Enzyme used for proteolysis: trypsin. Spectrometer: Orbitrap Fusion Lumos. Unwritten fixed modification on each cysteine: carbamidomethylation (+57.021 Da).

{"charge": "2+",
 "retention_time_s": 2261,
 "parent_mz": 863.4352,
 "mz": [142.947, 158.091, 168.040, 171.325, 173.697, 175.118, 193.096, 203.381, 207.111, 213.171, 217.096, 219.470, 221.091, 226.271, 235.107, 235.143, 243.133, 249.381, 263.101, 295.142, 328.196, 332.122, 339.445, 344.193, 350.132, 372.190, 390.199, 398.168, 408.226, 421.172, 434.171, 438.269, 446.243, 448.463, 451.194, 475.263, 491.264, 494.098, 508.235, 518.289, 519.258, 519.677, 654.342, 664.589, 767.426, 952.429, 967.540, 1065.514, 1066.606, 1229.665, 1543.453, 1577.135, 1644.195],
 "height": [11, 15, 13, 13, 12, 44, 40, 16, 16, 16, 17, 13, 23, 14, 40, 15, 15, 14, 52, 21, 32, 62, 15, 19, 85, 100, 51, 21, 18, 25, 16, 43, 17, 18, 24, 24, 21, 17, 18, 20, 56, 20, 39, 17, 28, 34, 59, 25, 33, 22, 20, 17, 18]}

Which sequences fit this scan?
FDSFYVSLLSEKYK (prob. 99%)

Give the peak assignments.
m/z 350.132: b(3)
m/z 332.122: b(3)-H2O
m/z 967.540: y(8)
m/z 263.101: b(2)
m/z 438.269: y(3)
m/z 235.107: a(2)
m/z 654.342: y(5)
m/z 1066.606: y(9)
m/z 767.426: y(6)
m/z 1229.665: y(10)
m/z 398.168: SFY internal
m/z 508.235: SEKY internal

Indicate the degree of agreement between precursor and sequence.
Against the calculated m/z of 863.4403, the error is -6.0 ppm.

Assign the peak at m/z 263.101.
Identity of m/z 263.101: b(2) - the first 2 residues (FD), charge 1+.

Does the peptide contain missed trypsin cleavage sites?
1 (after K12).

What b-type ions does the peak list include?
b2 and b3.